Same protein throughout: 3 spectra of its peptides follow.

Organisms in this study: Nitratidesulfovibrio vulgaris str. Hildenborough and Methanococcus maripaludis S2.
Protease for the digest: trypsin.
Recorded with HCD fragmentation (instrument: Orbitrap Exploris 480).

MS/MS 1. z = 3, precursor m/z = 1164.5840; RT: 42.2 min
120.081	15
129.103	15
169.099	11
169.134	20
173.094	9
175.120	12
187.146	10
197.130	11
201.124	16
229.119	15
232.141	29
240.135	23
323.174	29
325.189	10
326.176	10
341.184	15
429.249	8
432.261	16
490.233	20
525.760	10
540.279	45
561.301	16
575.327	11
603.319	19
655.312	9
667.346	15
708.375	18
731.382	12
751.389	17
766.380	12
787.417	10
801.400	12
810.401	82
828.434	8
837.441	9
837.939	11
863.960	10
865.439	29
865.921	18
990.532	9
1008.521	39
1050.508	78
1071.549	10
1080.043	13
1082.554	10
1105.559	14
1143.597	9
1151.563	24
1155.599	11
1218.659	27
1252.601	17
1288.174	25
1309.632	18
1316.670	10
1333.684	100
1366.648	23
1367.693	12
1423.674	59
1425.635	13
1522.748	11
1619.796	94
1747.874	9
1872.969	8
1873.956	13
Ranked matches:
  DIFGGIYKNPLDPAATAQPVGGGTTPNMFETVGR - confident, 99%
Fragment ions:
  120.08 imm. F
  169.10 PA internal
  169.13 PV-CO internal
  173.09 AT internal
  175.12 y(1)
  197.13 PV internal
  201.12 a(2)
  229.12 b(2)
  232.14 y(2)
  240.14 PAA internal
  325.19 NPL internal
  341.18 PAAT internal
  432.26 y(4)
  490.23 b(5)
  525.76 y(9)²⁺
  540.28 PAATAQ internal
  561.30 y(5)
  603.32 b(6)
  655.31 y(12)²⁺
  667.35 b(12)²⁺
  708.38 y(6)
  751.39 b(14)²⁺
  766.38 b(7)
  801.40 y(16)-H2O²⁺
  810.40 y(16)²⁺
  828.43 b(16)-H2O²⁺
  837.44 b(16)²⁺
  837.94 b(16)²⁺+i
  863.96 b(17)-H2O²⁺
  865.44 y(17)-H2O²⁺
  865.92 y(17)-NH3²⁺
  1008.52 b(9)
  1050.51 y(9)
  1080.04 y(22)²⁺
  1105.56 b(10)
  1151.56 y(10)
  1218.66 b(11)
  1252.60 y(11)
  1309.63 y(12)
  1316.67 b(12)-NH3
  1333.68 b(12)
  1366.65 y(13)
  1423.67 y(14)
  1522.75 y(15)
  1619.80 y(16)
  1747.87 y(17)
  1872.97 b(18)
  1873.96 b(18)+i

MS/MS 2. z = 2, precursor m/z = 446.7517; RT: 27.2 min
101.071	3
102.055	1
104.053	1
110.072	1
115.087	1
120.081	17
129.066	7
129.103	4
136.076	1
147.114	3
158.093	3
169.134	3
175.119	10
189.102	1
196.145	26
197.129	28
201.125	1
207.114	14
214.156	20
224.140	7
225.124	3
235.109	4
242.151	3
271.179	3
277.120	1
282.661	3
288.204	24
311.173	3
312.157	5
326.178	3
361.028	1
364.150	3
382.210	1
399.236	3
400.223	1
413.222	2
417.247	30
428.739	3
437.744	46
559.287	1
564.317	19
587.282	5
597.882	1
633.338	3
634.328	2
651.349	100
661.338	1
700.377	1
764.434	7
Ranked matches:
  QISFELR - confident, 99%
Fragment ions:
  101.07 a(1)
  102.06 imm. E
  120.08 imm. F
  158.09 y(1)-NH3
  175.12 y(1)
  201.13 IS internal
  207.11 SF-CO internal
  214.16 a(2)
  224.14 b(2)-H2O
  225.12 b(2)-NH3
  235.11 SF internal
  242.15 b(2)
  271.18 y(2)-NH3
  277.12 FE internal
  282.66 y(4)²⁺
  288.20 y(2)
  311.17 b(3)-H2O
  312.16 b(3)-NH3
  326.18 y(5)²⁺
  364.15 SFE internal
  399.24 y(3)-H2O
  400.22 y(3)-NH3
  417.25 y(3)
  437.74 p-H2O²⁺
  564.32 y(4)
  587.28 b(5)-H2O
  633.34 y(5)-H2O
  634.33 y(5)-NH3
  651.35 y(5)
  764.43 y(6)

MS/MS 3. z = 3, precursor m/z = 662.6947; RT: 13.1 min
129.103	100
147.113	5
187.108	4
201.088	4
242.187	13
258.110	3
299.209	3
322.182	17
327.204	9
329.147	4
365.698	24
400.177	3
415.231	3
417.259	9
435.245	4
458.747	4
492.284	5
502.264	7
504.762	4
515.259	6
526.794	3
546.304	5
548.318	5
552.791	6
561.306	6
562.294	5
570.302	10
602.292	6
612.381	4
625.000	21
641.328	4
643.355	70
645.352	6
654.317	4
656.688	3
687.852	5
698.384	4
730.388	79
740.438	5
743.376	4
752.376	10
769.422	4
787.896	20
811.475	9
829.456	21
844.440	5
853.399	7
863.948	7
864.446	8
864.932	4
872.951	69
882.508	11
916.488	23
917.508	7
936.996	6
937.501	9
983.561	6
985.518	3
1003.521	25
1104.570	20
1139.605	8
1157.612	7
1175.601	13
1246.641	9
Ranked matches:
  IKGLAEQAATSSVSPENRK - confident, 99%
Fragment ions:
  129.10 y(1)-H2O
  147.11 y(1)
  187.11 SV internal
  201.09 AE internal
  242.19 b(2)
  258.11 EQ internal
  299.21 b(3)
  322.18 y(5)²⁺
  329.15 AEQ internal
  365.70 y(6)²⁺
  415.23 y(7)²⁺
  417.26 y(3)
  458.75 y(8)²⁺
  492.28 b(10)²⁺
  502.26 y(9)²⁺
  526.79 b(11)-H2O²⁺
  546.30 y(4)
  552.79 y(10)²⁺
  612.38 b(6)
  625.00 y(18)³⁺
  643.36 y(5)
  656.69 p-H2O³⁺
  687.85 y(13)²⁺
  730.39 y(6)
  740.44 b(7)
  743.38 y(14)-H2O²⁺
  752.38 y(14)²⁺
  787.90 y(15)²⁺
  811.48 b(8)
  829.46 y(7)
  844.44 y(16)²⁺
  863.95 y(17)-H2O²⁺
  864.45 y(17)-H2O²⁺+i
  872.95 y(17)²⁺
  882.51 b(9)
  916.49 y(8)
  937.00 y(18)²⁺
  937.50 y(18)²⁺+i
  983.56 b(10)
  985.52 y(9)-H2O
  1003.52 y(9)
  1104.57 y(10)
  1139.61 b(12)-H2O
  1157.61 b(12)
  1175.60 y(11)
  1246.64 y(12)

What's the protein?
Flagellar hook-associated protein FlgL, putative (DVU_0520, Q72EP9, Nitratidesulfovibrio vulgaris).

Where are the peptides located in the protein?
IKGLAEQAATSSVSPENRK (90-108), QISFELR (109-115), DIFGGIYKNPLDPAATAQPVGGGTTPNMFETVGR (390-423).

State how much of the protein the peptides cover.
A total of 60 of 523 residues (11%).